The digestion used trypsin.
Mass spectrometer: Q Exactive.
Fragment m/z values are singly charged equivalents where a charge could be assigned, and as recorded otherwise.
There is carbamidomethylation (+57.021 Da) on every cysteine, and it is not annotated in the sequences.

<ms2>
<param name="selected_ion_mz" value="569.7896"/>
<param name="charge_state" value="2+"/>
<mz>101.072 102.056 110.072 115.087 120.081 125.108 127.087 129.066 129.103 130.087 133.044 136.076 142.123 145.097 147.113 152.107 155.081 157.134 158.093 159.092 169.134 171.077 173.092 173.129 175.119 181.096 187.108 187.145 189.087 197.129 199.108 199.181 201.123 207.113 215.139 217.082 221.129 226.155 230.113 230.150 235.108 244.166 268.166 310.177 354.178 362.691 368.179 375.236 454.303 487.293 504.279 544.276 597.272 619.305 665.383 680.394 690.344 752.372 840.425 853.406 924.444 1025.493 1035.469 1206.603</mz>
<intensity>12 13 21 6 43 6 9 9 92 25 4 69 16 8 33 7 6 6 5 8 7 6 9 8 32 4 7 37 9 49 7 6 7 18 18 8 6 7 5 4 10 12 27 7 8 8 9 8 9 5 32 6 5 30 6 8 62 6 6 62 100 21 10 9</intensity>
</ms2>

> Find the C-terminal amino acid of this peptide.
The residue is arginine (R).

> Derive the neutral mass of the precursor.
1137.565 Da, obtained as 2 × (m/z − 1.00728).

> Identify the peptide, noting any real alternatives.
LTAYADEVTR
Estimated probability: 99%

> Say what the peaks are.
102.056 = E immonium | 136.076 = Y immonium | 145.097 = TA-CO internal | 155.081 = TA-H2O internal | 158.093 = y1-NH3 | 173.092 = TA internal | 173.129 = VT-CO internal | 175.119 = y1 | 187.145 = a2 | 197.129 = b2-H2O | 201.123 = VT internal | 207.113 = AY-CO internal | 215.139 = b2 | 235.108 = AY internal | 268.166 = b3-H2O | 375.236 = y3 | 504.279 = y4 | 619.305 = y5 | 690.344 = y6 | 853.406 = y7 | 924.444 = y8 | 1025.493 = y9

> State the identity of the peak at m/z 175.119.
Peak at m/z 175.119, assigned y1: the last residue (R), charge 1+.

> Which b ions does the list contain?
b2.

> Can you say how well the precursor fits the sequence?
The calculated m/z is 569.7906, so the error is -1.7 ppm.